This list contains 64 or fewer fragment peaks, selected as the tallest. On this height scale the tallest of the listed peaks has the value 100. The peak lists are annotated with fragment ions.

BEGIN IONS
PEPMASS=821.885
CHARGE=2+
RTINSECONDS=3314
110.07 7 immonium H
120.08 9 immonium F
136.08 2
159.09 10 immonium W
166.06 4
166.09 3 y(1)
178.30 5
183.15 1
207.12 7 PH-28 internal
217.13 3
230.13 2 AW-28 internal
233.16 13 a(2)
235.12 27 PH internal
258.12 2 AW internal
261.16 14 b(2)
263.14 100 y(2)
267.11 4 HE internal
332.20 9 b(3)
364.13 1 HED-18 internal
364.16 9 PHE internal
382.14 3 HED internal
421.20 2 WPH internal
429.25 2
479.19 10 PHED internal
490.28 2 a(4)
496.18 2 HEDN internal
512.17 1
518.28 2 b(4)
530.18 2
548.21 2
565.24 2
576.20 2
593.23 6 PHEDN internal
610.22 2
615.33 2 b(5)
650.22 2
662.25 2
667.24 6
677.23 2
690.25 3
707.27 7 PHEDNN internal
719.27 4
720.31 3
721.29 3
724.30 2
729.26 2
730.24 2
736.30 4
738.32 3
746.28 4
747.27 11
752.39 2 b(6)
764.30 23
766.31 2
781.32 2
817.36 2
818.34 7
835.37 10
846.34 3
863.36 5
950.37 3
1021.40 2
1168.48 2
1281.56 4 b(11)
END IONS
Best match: IFAWPHEDNNGVPF
How sure: 0.99
Other contenders: none in contention
Modifications: none
Share of listed intensity explained: 65%
Bond coverage: 8 of 13
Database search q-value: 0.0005
Organism: Scylla paramamosain
Precursor neutral mass: 1641.755 Da
Specificity: one end was not made by the enzyme
Residues whose order the peaks leave open: I1-F2, E7-G11

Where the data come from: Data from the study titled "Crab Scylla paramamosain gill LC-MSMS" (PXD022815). Sample source (organism): Scylla paramamosain. The proteins underwent trypsin digestion. The fragmentation method was HCD, and the measurements were made on Orbitrap Fusion Lumos.